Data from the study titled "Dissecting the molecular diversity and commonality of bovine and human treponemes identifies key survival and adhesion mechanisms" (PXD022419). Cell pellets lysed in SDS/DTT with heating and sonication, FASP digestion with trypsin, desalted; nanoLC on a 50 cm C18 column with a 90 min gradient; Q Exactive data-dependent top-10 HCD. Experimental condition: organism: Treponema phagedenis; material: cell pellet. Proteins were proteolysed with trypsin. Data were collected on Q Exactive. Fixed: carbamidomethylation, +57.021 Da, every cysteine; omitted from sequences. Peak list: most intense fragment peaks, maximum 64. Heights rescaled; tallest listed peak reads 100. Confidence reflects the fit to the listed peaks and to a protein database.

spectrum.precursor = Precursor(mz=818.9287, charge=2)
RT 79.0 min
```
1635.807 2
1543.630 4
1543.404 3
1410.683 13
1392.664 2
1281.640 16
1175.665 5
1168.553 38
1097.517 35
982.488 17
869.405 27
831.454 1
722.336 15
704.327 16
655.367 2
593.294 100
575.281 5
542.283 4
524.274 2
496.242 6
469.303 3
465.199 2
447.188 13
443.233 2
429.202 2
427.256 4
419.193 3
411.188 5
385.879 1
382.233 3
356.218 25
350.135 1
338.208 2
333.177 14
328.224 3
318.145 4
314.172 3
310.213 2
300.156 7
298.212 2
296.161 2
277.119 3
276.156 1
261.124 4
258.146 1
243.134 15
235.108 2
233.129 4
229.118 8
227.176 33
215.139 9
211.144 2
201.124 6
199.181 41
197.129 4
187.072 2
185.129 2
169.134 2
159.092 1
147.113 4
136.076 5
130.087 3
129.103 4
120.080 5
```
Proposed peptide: LLELADLFEPYGEK, 99%
Elemental formula: C77H117N15O24
Precursor error: +2.0 ppm
Cleavages seen: 12 of 13
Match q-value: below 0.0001
Source protein: Single-stranded-DNA-specific exonuclease RecJ (recJ, A0A0B7GSF0)
Order not fixed by the main ion series: none
Fragment annotation:
```
1635.807 2 "?"
1543.630 4 "?"
1543.404 3 "?"
1410.683 13 "y12"
1392.664 2 "y12-H2O"
1281.640 16 "y11"
1175.665 5 "?"
1168.553 38 "y10"
1097.517 35 "y9"
982.488 17 "y8"
869.405 27 "y7"
831.454 1 "?"
722.336 15 "y6"
704.327 16 "y6-H2O"
655.367 2 "b6"
593.294 100 "y5"
575.281 5 "y5-H2O"
542.283 4 "?"
524.274 2 "?"
496.242 6 "y4"
469.303 3 "b4"
465.199 2 "?"
447.188 13 "internal-EPYG"
443.233 2 "?"
429.202 2 "internal-ELAD"
427.256 4 "internal-LELA"
419.193 3 "?"
411.188 5 "?"
385.879 1 "?"
382.233 3 "?"
356.218 25 "b3"
350.135 1 "internal-YGE"
338.208 2 "b3-H2O"
333.177 14 "y3"
328.224 3 "a3"
318.145 4 "internal-PYG"
314.172 3 "internal-ELA"
310.213 2 "?"
300.156 7 "internal-LAD"
298.212 2 "?"
296.161 2 "internal-ELA-H2O"
277.119 3 "internal-FE"
276.156 1 "y2"
261.124 4 "internal-PY"
258.146 1 "y2-H2O"
243.134 15 "internal-LE"
235.108 2 "?"
233.129 4 "internal-PY-CO"
229.118 8 "internal-DL"
227.176 33 "b2"
215.139 9 "internal-LE-CO"
211.144 2 "?"
201.124 6 "internal-DL-CO"
199.181 41 "a2"
197.129 4 "?"
187.072 2 "internal-AD"
185.129 2 "internal-LA"
169.134 2 "?"
159.092 1 "?"
147.113 4 "y1"
136.076 5 "imm Y"
130.087 3 "y1-NH3"
129.103 4 "y1-H2O"
120.080 5 "imm F"
```